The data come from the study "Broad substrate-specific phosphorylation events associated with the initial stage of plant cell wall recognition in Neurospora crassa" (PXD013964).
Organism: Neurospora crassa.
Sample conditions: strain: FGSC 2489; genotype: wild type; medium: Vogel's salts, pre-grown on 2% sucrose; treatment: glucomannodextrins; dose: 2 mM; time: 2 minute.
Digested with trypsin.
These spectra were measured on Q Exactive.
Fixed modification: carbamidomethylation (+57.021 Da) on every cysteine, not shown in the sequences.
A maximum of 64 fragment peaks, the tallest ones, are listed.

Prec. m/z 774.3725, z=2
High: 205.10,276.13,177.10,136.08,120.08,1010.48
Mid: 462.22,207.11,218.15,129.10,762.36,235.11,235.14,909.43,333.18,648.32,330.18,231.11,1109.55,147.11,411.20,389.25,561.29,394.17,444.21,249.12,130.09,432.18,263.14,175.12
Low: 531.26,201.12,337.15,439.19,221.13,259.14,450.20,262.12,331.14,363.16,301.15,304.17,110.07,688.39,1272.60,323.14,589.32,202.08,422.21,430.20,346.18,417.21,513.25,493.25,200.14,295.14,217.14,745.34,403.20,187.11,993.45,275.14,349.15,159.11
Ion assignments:
- b2, 205.10
- b3, 276.13
- a2, 177.10
- immonium Y, 136.08
- immonium F, 120.08
- y9, 1010.48
- y4, 462.22
- int AY-CO, 207.11
- y2, 218.15
- y1-H2O, 129.10
- y7, 762.36
- int AY, 235.11
- int YV-CO, 235.14
- y8, 909.43
- y3, 333.18
- y6, 648.32
- int TF-H2O, 231.11
- y10, 1109.55
- y1, 147.11
- a4, 411.20
- y5, 561.29
- y4-H2O, 444.21
- int TF, 249.12
- y1-NH3, 130.09
- int YV, 263.14
- y2-NH3, 201.12
- b4, 439.19
- int TF-CO, 221.13
- int TFNS, 450.20
- int FN, 262.12
- int FNS-H2O, 331.14
- int TFN, 363.16
- int NSV, 301.15
- int NS, 202.08
- y2-H2O, 200.14
- y7-NH3, 745.34
- int SV, 187.11
- y9-NH3, 993.45
- int FNS, 349.15
- int SV-CO, 159.11
Hits: {"GFAYVTFNSVEDAK": "very high, 99%"}
Calculated mass: 1546.7304 Da | Precursor mass error: +0.0 ppm | Matched intensity: 85% | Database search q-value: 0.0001 | Protein: Nuclear localization sequence binding protein (NCU03092, Q7SCZ4) | Residues: 326-339 | Organism: Neurospora crassa | Observed mass: 1546.730 Da